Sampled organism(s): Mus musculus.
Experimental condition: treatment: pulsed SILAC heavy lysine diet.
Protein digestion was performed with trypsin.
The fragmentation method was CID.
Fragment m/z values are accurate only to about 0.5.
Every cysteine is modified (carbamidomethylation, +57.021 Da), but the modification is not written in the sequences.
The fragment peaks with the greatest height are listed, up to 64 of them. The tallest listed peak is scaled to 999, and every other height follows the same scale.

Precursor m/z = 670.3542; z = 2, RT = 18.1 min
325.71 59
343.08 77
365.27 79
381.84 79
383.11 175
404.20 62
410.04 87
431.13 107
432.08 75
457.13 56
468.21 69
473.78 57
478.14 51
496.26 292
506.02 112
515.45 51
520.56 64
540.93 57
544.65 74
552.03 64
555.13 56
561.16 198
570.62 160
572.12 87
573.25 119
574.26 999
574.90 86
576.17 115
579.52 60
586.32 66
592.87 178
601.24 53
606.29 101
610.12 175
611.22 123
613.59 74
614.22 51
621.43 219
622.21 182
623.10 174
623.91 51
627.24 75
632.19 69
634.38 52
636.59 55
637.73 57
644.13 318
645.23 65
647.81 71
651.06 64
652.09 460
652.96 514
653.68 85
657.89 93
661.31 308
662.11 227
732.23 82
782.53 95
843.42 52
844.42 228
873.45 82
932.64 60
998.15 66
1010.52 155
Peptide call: NSQHK[Label:13C(6)]QDLTEK[Label:13C(6)]
Est. probability: 99%
Calculated mass: 1338.6930 Da; Precursor error: +0.6 ppm; Matched intensity: 17%; Taxon: Mus musculus
Peak identities:
* 661.31 = parent-H2O²⁺
* 496.26 = y4
* 844.42 = b7
* 383.11 = y3
* 1010.52 = y8
* 506.02 = y8²⁺
* 873.45 = y7
* 601.24 = b5